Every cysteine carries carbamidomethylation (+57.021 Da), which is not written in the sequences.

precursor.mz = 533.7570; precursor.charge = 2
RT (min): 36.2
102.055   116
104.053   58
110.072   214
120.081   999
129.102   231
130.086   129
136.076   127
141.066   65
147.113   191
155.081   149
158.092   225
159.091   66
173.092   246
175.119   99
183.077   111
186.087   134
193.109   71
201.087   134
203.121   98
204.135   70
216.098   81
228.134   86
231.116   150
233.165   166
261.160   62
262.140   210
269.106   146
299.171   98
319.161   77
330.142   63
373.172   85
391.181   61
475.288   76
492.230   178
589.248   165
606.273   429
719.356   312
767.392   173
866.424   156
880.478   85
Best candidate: EAFLNTEDK
ID confidence: very strong, 99%
Mods: none; Molecular formula: C46H71N11O18; Explained intensity: 66%; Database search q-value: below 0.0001; Source protein: Spectrin alpha chain, non-erythrocytic 1 (SPTAN1, Q13813); Protein's organism: Homo sapiens; Residues whose order the peaks leave open: E1-A2
Fragment assignments: a1 (102.055), immonium F (120.081), y1-18 (129.102), y1-17 (130.086), y1 (147.113), a2 (173.092), b2-18 (183.077), b2 (201.087), internal NT (216.098), internal LN (228.134), internal FL-28 (233.165), internal FL (261.160), y2 (262.140), b3-18 (330.142), y3-18 (373.172), y3 (391.181), y4 (492.230), y5-17 (589.248), y5 (606.273), y6 (719.356), y7 (866.424)

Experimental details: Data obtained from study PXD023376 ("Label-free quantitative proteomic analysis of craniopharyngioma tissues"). The origin of the sample is Homo sapiens. Conditions of this sample: material: tumor tissue; clinical group: adamantinomatous craniopharyngioma. The peptides come from proteins digested with trypsin. Mass spectrometer: Q Exactive Plus. Fragmentation method: HCD.